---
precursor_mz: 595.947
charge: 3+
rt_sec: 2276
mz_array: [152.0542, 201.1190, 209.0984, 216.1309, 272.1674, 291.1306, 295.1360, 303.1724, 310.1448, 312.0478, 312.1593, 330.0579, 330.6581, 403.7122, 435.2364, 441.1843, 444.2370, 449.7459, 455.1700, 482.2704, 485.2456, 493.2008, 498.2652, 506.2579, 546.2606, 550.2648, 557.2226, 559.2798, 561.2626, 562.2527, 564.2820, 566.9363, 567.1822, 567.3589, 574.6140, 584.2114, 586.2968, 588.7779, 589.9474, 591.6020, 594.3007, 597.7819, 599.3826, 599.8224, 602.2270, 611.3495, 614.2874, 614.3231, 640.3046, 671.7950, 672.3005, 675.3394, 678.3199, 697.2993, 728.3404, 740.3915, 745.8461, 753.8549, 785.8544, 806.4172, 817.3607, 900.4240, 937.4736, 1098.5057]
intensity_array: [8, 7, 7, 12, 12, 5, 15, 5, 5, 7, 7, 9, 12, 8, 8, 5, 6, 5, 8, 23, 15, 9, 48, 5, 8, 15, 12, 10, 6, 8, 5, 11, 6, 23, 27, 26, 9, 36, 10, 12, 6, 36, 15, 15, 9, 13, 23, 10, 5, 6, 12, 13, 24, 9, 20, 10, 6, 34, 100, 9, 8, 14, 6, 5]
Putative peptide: SKDLDEEYKQDLM[Oxidation]R
ID confidence: 0.99
Formula: C74H120N20O29S
Bond coverage: 11 of 13
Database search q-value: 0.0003
Source protein: Head-tail connector protein (gp30, A9J7B4)
Taxon: Pseudomonas phage
Neutral mass: 1784.819 Da
Residues the ladder does not order: L12-R14
Identified fragments:
435.2364	y3
550.2648	y4
678.3199	y5
806.4172	y6
403.7122	y6²⁺
485.2456	y7²⁺
1098.5057	y8
614.2874	y9²⁺
671.7950	y10²⁺
728.3404	y11²⁺
785.8544	y12²⁺
566.9363	y13³⁺
216.1309	b2
444.2370	b4
559.2798	b5
817.3607	b7
614.3231	y5-CH4SO
330.6581	y5-H2O²⁺
753.8549	y12-CH4SO²⁺
574.6140	precursor-CH4SO³⁺
589.9474	precursor-H2O³⁺

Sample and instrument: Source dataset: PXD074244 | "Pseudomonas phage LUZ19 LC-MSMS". This one is from Pseudomonas phage LUZ19. Cleaved with trypsin. The experiment used impact II as its mass spectrometer.